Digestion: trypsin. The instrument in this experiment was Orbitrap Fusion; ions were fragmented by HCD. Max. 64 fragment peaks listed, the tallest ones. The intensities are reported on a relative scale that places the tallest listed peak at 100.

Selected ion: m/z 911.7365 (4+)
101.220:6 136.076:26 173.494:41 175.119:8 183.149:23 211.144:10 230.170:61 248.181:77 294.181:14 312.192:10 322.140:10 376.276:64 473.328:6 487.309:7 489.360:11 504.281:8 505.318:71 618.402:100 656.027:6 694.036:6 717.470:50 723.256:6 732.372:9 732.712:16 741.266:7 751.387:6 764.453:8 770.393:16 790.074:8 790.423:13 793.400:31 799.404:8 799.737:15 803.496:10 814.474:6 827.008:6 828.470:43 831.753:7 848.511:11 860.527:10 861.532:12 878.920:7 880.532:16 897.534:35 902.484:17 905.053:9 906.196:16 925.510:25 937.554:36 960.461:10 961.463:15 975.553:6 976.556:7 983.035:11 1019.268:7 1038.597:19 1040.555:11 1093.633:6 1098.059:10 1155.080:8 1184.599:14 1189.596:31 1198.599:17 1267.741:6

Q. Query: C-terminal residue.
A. Residue: lysine (K).

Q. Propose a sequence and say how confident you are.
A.
#1 [TMT6plex]-TK[TMT6plex]DSVHLTWEPPDDDGGSPLTGYVIEK[TMT6plex], fairly confident

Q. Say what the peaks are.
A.
| m/z | ion |
|---|---|
| 618.40 | y3 |
| 505.32 | y2 |
| 376.28 | y1 |
| 230.17 | tag ion |
| 717.47 | y4 |
| 828.47 | b10(2+) |
| 937.55 | y6 |
| 1189.60 | b18-H2O(2+) |
| 136.08 | Imm-Y |
| 925.51 | b12(2+) |
| 183.15 | internal PL-CO |
| 1038.60 | y7 |
| 1198.60 | b18(2+) |
| 880.53 | y5 |
| 732.71 | b15(3+)+i |
| 770.39 | b17(3+) |
| 799.74 | b18(3+)+i |
| 294.18 | internal PLT-H2O |
| 983.04 | b13(2+) |
| 1040.56 | b14(2+) |
| 211.14 | internal PL |
| 1098.06 | b15(2+) |
| 312.19 | internal PLT |
| 803.50 | b3 |
| 322.14 | internal TGY |
| 732.37 | b15(3+) |
| 799.40 | b18(3+) |
| 1155.08 | b17(2+) |
| 487.31 | y2-H2O |
| 831.75 | b19(3+) |
| 751.39 | b16(3+) |
| 694.04 | b14(3+) |

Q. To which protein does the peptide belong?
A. Titin (A0A480SN35), residues 8275 to 8301 (other genes whose proteins hold it: 18).

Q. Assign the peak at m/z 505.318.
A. m/z 505.318, ion y2, the last 2 residues (EK), charge 1+.

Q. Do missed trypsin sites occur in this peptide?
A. Uncut after K2; total 1.